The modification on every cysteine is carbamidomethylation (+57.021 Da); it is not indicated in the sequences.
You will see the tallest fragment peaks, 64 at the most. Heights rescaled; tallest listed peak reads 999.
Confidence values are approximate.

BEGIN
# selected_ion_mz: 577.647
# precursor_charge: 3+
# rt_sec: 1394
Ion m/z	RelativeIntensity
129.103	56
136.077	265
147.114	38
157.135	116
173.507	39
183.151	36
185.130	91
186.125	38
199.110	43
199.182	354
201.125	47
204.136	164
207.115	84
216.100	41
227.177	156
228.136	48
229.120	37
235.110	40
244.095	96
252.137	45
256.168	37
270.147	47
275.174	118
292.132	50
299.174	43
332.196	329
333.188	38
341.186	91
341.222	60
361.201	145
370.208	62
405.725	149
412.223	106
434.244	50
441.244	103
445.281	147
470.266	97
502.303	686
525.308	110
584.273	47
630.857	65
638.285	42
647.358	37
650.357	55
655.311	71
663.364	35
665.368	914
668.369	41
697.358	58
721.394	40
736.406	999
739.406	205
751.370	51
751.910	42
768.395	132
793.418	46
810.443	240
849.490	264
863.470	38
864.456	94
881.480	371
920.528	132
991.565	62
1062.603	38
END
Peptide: VELGLSHFPESQFLK (leaning, 80%)
Peak identities: 147.11 y1+ | 204.14 y3++ | 751.91 y13++ | 229.12 b2+ | 736.41 b7+ | 129.10 y1-H2O+ | 201.13 a2+

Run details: The sample originates from Saccharomyces cerevisiae. Sample conditions: method: nano C18 LC, Orbitrap Fusion DDA, label-free. Digestion of the proteins employed trypsin. Ions fragmented via HCD.